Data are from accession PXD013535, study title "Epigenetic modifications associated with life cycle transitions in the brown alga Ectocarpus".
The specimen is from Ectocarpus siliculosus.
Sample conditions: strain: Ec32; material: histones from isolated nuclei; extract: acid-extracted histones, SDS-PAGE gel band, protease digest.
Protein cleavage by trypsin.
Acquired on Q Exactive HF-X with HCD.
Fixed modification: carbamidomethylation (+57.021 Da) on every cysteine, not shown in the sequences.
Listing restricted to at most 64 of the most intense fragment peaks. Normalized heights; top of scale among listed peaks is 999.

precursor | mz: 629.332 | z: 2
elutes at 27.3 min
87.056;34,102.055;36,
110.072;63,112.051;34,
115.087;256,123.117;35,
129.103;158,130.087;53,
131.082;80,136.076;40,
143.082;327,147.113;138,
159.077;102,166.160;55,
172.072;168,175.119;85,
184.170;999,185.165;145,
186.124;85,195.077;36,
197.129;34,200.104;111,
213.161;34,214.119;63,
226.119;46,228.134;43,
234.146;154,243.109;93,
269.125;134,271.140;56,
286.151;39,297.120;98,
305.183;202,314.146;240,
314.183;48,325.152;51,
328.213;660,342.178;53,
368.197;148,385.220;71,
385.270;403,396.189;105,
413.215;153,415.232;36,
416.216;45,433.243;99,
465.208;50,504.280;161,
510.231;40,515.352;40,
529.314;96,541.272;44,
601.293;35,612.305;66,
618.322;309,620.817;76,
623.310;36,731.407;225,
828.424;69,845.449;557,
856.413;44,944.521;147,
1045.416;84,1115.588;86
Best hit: AAGNVNLNAQASK [confident, 99%]
Elemental formula: C51H88N18O19
Calculated mass: 1256.6473 Da
Matched intensity: 58%
Bond coverage: 11 of 12
Species: Ectocarpus siliculosus
Observed mass: 1256.649 Da
Residues the ladder does not order: none
Ions assigned: 87.06: imm N; 115.09: a2; 129.10: y1-H2O; 130.09: y1-NH3; 131.08: internal-AS-CO; 143.08: b2; 147.11: y1; 159.08: internal-AS; 172.07: internal-GN; 186.12: internal-NV-CO; 200.10: b3; 214.12: internal-NV; 228.13: internal-NL; 234.15: y2; 243.11: internal-AGN; 271.14: internal-GNV; 286.15: a4; 297.12: b4-NH3; 305.18: y3; 314.15: b4; 342.18: internal-NLN; 385.22: a5; 396.19: b5-NH3; 413.22: b5; 415.23: y4-H2O; 416.22: y4-NH3; 433.24: y4; 504.28: y5; 510.23: b6-NH3; 601.29: y6-NH3; 618.32: y6; 620.82: precursor-NH3 2+; 623.31: b7-NH3; 731.41: y7; 828.42: y8-NH3; 845.45: y8; 944.52: y9; 1115.59: y11